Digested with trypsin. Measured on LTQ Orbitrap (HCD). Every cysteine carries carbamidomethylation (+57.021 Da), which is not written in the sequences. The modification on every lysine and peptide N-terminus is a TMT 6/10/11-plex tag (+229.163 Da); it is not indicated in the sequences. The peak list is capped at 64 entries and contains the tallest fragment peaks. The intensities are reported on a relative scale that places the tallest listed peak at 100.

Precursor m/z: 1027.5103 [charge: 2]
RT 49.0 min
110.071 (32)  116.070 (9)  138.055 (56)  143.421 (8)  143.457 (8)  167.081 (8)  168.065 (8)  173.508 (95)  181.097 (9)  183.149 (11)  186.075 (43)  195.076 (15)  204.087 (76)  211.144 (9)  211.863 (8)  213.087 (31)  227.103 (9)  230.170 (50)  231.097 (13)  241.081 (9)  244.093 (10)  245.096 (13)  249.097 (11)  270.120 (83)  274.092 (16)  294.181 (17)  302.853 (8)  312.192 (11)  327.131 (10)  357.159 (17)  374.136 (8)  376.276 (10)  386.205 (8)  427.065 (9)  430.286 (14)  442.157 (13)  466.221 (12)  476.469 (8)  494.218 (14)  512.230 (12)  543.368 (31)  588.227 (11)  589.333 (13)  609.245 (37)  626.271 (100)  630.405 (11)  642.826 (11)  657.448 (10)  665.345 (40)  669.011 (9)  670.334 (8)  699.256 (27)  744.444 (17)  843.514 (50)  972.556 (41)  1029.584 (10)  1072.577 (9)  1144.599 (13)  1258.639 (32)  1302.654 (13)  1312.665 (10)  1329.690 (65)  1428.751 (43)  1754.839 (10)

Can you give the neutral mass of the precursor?
2053.006 Da, found by subtracting 1.00728 from the m/z and multiplying the difference by 2.

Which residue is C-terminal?
It is asparagine (N).

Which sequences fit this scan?
SLLSNVEGDNAVPMQHN 99%

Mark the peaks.
270.120	y2
626.271	y5
430.286	b2
543.368	b3
630.405	b4
744.444	b5
843.514	b6
972.556	b7
1029.584	b8
1144.599	b9
1258.639	b10
1329.690	b11
1428.751	b12
609.245	y5-NH3
1312.665	b11-NH3
357.159	internal-PMQ
494.218	internal-PMQH
110.071	imm H
230.170	cleaved tag